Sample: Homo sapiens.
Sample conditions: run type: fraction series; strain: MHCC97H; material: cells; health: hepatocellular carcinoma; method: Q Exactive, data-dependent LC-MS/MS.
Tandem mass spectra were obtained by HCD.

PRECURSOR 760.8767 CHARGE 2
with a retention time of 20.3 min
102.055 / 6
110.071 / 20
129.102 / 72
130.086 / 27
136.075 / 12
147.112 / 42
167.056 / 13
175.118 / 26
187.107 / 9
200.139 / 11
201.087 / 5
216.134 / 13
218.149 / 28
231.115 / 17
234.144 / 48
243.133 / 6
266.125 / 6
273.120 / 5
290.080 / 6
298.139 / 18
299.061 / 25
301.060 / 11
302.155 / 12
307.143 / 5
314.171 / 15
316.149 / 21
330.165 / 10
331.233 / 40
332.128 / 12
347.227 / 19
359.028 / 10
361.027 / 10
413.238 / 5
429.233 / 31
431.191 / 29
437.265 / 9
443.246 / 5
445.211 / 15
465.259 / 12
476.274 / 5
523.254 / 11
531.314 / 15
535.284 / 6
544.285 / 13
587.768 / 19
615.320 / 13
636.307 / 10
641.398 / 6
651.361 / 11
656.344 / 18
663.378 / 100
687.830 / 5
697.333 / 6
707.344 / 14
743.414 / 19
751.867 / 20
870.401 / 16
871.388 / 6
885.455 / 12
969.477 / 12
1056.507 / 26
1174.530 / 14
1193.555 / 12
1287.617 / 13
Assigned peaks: 102.055 = E immonium | 110.071 = H immonium | 129.102 = y1-H2O | 130.086 = y1-NH3 | 136.075 = Y immonium | 147.112 = y1 | 200.139 = b2 | 216.134 = y2-H2O | 234.144 = y2 | 266.125 = GAH internal | 330.165 = ELS internal | 347.227 = y3 | 437.265 = a5 | 465.259 = b5 | 476.274 = y4 | 523.254 = b10 2+ | 587.768 = b11 2+ | 636.307 = y5 | 651.361 = b7 | 687.830 = b13 2+ | 707.344 = y6 | 751.867 = precursor-H2O 2+ | 870.401 = y7 | 885.455 = b9 | 969.477 = y8 | 1056.507 = y9 | 1174.530 = b11 | 1193.555 = y10 | 1287.617 = b12
Peptide matches:
1. KAGAHSVYAC(cam)ELSK, probability 0.99
Theoretical neutral mass: 1519.7453 Da
Precursor error: -4.2 ppm
Intensity explained: 47%
Bonds covered: 11 of 13
From protein: Protein arginine N-methyltransferase 9 (PRMT9, Q6P2P2)
Precursor neutral mass: 1519.739 Da